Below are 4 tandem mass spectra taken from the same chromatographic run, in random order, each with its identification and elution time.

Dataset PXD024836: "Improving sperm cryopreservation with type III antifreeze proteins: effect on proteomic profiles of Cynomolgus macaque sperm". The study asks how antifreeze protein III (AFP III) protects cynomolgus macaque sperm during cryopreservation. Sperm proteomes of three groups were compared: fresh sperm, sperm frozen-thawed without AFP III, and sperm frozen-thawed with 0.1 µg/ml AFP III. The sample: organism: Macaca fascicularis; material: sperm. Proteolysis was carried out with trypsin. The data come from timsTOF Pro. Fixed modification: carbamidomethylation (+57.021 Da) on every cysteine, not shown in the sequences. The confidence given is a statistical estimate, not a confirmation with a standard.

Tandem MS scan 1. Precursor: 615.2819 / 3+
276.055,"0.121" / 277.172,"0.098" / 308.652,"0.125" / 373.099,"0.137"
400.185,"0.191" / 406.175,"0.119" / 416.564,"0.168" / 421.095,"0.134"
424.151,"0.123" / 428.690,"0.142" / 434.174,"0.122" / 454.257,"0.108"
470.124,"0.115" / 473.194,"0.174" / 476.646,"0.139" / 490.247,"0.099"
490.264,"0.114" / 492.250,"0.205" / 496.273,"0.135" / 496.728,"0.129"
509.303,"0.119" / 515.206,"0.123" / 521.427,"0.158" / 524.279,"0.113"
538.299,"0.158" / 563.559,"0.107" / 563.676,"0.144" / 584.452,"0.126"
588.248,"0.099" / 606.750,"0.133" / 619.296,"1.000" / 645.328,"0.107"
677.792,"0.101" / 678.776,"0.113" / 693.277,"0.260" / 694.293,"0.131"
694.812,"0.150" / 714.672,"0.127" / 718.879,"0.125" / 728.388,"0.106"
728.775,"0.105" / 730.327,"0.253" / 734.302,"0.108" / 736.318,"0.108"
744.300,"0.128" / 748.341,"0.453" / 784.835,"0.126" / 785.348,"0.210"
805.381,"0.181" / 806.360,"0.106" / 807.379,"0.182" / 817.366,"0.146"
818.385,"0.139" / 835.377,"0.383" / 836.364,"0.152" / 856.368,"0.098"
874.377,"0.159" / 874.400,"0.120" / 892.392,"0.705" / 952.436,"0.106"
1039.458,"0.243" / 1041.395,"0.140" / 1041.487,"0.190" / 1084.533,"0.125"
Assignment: KFPPYN[+0.9840]GFGSEEDSLR
Assignment confidence: highly likely
Alternatives: -
Peak identities: 490.264: y(4), 619.296: y(5), 748.341: y(6), 835.377: y(7), 892.392: y(8), 1039.458: y(9), 736.318: y(13)++, 784.835: y(14)++, 805.381: b(7), 952.436: b(8), 677.792: b(12)++, 730.327: y(6)-H2O, 817.366: y(7)-H2O, 874.400: y(8)-H2O, 678.776: y(12)-H2O++, 308.652: b(5)-NH3++, 496.728: b(9)-NH3++
Retention time: 39.3 min

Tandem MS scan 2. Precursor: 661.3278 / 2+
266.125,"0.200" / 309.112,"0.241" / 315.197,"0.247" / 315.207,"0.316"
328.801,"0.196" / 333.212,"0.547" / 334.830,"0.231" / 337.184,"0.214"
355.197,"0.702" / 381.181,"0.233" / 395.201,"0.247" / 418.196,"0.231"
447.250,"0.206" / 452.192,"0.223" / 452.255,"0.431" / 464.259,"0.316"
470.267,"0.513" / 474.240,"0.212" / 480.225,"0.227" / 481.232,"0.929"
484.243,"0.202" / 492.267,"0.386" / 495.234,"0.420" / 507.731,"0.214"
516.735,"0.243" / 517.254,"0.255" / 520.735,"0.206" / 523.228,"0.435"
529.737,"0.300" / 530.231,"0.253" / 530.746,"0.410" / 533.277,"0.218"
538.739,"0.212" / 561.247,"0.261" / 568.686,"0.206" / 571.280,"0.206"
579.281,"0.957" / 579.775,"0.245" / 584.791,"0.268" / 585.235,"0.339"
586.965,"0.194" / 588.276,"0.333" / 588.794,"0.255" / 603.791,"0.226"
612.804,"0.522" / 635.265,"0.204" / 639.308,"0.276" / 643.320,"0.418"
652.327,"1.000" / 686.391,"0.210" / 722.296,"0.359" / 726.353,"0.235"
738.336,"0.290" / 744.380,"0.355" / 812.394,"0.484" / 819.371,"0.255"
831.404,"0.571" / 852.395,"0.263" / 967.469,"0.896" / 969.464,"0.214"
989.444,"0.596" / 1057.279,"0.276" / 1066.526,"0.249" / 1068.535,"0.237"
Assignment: PGTVHSSWHSVK
Assignment confidence: almost certain
Alternatives: -
Peak identities: 333.212: y(3), 470.267: y(4), 967.469: y(8), 484.243: y(8)++, 1066.526: y(9), 612.804: y(11)++, 355.197: b(4), 579.281: b(6), 852.395: b(8), 989.444: b(9), 495.234: b(9)++, 538.739: b(10)++, 588.276: b(11)++, 315.207: y(3)-H2O, 452.255: y(4)-H2O, 639.308: y(5)-NH3, 726.353: y(6)-NH3, 812.394: y(7)-H2O, 603.791: y(11)-H2O++, 337.184: b(4)-H2O, 474.240: b(5)-H2O, 529.737: b(10)-H2O++, 652.327: precursor-H2O++, 395.201: int(GTVH)
Retention time: 7.1 min

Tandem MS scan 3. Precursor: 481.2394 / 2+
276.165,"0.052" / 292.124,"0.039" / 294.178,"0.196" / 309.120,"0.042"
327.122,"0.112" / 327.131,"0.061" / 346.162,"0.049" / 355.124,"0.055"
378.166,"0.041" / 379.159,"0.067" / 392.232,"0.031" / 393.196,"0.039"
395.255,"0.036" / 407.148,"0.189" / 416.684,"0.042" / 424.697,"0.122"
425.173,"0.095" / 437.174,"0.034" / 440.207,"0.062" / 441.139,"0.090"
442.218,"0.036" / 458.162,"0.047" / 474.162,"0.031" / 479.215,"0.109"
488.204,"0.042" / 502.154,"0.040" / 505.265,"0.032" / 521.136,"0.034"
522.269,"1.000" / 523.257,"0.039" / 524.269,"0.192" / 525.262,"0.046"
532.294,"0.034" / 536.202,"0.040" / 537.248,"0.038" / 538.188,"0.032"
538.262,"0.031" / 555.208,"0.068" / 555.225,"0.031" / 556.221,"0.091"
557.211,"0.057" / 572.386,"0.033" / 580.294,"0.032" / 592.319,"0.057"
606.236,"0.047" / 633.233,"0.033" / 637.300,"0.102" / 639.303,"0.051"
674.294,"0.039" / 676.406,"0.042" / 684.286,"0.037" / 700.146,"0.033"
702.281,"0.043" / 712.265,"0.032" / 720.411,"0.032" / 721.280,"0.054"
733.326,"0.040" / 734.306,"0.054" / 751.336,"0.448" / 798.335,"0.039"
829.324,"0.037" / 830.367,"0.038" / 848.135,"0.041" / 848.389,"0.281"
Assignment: LPNDPMFK
Assignment confidence: almost certain
Alternatives: -
Peak identities: 294.178: y(2), 522.269: y(4), 637.300: y(5), 751.336: y(6), 848.389: y(7), 424.697: y(7)++, 440.207: b(4), 276.165: y(2)-H2O, 733.326: y(6)-H2O, 734.306: y(6)-NH3, 798.335: b(7)-NH3, 458.162: int(NDPM), 702.281: int(PNDPMF)
Retention time: 25.7 min

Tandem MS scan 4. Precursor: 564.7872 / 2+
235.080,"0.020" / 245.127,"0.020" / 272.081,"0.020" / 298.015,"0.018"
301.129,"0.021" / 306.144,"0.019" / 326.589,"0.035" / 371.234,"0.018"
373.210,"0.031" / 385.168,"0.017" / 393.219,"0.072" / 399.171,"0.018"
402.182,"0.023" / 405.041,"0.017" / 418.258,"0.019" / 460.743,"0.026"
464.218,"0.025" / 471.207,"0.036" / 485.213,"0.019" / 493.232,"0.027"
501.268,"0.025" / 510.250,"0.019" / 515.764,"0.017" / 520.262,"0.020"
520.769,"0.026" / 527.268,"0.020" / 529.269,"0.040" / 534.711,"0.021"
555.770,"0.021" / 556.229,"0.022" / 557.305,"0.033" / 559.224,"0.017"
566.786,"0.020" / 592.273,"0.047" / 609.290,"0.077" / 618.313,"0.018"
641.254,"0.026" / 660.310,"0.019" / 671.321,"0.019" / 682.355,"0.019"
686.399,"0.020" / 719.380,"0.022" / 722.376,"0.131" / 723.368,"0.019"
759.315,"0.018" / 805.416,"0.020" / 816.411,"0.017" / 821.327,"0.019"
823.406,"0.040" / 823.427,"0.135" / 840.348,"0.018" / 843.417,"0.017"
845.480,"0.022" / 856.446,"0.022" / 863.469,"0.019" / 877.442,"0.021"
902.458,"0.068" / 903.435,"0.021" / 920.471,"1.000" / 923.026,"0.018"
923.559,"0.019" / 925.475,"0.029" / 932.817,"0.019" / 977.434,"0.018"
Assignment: AHPTLSEAFR
Assignment confidence: almost certain
Alternatives: -
Peak identities: 393.219: y(3), 609.290: y(5), 722.376: y(6), 823.427: y(7), 920.471: y(8), 460.743: y(8)++, 529.269: y(9)++, 592.273: y(5)-NH3, 805.416: y(7)-H2O, 902.458: y(8)-H2O, 903.435: y(8)-NH3, 520.262: y(9)-H2O++
Retention time: 10.0 min